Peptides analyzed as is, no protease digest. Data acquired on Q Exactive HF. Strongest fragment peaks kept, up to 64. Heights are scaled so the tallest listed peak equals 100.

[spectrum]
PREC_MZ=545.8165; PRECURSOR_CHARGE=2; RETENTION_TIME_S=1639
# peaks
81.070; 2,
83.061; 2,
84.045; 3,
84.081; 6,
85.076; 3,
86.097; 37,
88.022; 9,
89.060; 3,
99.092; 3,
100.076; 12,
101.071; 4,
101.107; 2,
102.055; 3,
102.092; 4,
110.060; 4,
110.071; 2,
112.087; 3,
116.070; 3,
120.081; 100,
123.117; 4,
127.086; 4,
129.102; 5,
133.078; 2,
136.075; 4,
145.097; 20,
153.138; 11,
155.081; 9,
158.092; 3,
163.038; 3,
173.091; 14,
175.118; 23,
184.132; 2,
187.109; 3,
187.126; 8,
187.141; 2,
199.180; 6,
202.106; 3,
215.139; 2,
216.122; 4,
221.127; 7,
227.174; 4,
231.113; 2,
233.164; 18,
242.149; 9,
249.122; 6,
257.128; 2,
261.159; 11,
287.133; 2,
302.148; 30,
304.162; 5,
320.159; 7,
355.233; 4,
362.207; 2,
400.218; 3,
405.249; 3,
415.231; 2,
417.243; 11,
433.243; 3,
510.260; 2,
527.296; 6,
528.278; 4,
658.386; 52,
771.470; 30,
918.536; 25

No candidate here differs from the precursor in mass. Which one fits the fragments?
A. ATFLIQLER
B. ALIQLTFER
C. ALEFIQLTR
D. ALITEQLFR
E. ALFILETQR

A, sequence ATFLIQLER.

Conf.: 0.99
Interpreted peaks:
m/z 84.045: immonium E-H2O
m/z 86.097: immonium L/I
m/z 101.071: immonium Q
m/z 102.055: immonium E
m/z 112.087: immonium R-NH3
m/z 120.081: immonium F
m/z 145.097: a2
m/z 155.081: b2-H2O
m/z 158.092: y1-NH3
m/z 173.091: b2
m/z 175.118: y1
m/z 199.180: int(LI-CO)
m/z 221.127: int(TF-CO)
m/z 227.174: int(LI)
m/z 231.113: int(TF-H2O)
m/z 233.164: int(FL-CO)
m/z 242.149: int(IQ)
m/z 249.122: int(TF)
m/z 261.159: int(FL)
m/z 287.133: y2-NH3
m/z 302.148: b3-H2O
m/z 304.162: y2
m/z 320.159: b3
m/z 355.233: int(LIQ)
m/z 362.207: int(TFL)
m/z 400.218: y3-NH3
m/z 405.249: a4
m/z 415.231: b4-H2O
m/z 417.243: y3
m/z 433.243: b4
m/z 527.296: y4-H2O
m/z 528.278: y4-NH3
m/z 658.386: y5
m/z 771.470: y6
m/z 918.536: y7